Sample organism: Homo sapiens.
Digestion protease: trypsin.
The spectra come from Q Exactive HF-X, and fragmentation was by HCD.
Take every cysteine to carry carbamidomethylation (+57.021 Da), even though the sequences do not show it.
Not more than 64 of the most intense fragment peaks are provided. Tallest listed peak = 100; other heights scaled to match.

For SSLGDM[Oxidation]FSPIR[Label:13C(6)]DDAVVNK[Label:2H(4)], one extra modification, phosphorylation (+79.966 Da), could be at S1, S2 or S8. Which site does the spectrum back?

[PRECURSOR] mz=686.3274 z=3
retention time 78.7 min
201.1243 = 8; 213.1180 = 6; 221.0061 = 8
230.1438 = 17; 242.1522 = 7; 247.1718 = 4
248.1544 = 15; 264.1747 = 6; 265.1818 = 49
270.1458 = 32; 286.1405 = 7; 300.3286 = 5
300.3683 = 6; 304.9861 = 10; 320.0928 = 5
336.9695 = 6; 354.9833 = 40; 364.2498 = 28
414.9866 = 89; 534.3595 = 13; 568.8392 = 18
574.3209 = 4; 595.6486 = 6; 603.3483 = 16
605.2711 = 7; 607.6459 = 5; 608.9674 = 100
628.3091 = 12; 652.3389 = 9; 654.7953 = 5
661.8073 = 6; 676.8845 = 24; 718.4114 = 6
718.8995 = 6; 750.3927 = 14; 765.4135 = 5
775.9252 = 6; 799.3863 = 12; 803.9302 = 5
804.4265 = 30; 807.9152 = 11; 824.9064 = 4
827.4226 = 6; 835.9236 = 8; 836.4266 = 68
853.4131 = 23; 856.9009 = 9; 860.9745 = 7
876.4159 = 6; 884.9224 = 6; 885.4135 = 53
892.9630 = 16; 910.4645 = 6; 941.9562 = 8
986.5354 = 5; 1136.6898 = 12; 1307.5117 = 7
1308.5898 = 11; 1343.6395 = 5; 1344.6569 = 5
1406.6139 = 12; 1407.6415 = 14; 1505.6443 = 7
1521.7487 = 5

Placement on S8 fits y11^2+ at 652.3389, y13^2+ at 799.3863 and y15^2+ at 885.4135; placement on S2 does not. Ion evidence (y11^2+ at 652.3389, y13^2+ at 799.3863 and y15^2+ at 885.4135) fits S8, not S1. The modified site is S8, giving SSLGDM[Oxidation]FS[Phospho]PIR[Label:13C(6)]DDAVVNK[Label:2H(4)].

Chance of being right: 99%
What each peak is:
265.1818 → y2
364.2498 → y3
534.3595 → y5
568.8392 → y10^2+
652.3389 → y11^2+
799.3863 → y13^2+
856.9009 → y14^2+
885.4135 → y15^2+
941.9562 → y16^2+
628.3091 → y16^3+
247.1718 → y2-H2O
248.1544 → y2-NH3
603.3483 → y11-H3PO4^2+
676.8845 → y12-H3PO4^2+
750.3927 → y13-H3PO4^2+
807.9152 → y14-H3PO4^2+
824.9064 → y14-CH4SO^2+
836.4266 → y15-H3PO4^2+
853.4131 → y15-CH4SO^2+
876.4159 → y15-H2O^2+
892.9630 → y16-H3PO4^2+
270.1458 → b3-H2O
201.1243 → internal-SL
286.1405 → internal-LGD
320.0928 → internal-GDM[Oxidation]